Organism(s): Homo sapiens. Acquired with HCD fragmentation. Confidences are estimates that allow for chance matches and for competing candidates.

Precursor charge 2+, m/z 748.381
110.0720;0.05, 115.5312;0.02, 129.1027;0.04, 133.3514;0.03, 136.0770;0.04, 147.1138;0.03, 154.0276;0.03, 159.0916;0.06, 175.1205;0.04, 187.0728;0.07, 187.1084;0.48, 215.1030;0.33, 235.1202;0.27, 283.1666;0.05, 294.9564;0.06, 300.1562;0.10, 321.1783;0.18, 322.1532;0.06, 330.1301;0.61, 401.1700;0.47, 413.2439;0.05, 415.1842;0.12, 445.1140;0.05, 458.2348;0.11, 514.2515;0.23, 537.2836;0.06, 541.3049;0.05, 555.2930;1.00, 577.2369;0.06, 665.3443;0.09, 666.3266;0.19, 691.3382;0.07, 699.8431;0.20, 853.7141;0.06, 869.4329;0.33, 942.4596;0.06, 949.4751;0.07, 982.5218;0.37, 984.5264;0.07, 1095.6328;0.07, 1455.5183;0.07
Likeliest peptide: DVDALLWQPHSSK
Probability correct: 99%
Alternative assignments: none in contention
Mods: none; Chemical formula: C67H102N18O21; Bond coverage: 9 of 12; From protein: NudC domain-containing protein 1 (NUDCD1, Q96RS6); Protein positions: 460-472; Taxon: Homo sapiens
Annotation:
mz,ion
110.07,immonium H
129.10,y1-H2O
147.11,y1
159.09,immonium W
187.07,internal DA
187.11,a2
215.10,b2
235.12,internal PH
300.16,internal DAL
321.18,y3
322.15,internal PHS
330.13,b3
401.17,b4
413.24,internal DALL
458.23,y4
514.25,b5
537.28,y5-H2O
555.29,y5
665.34,y6-H2O
666.33,y6-NH3
869.43,y7
982.52,y8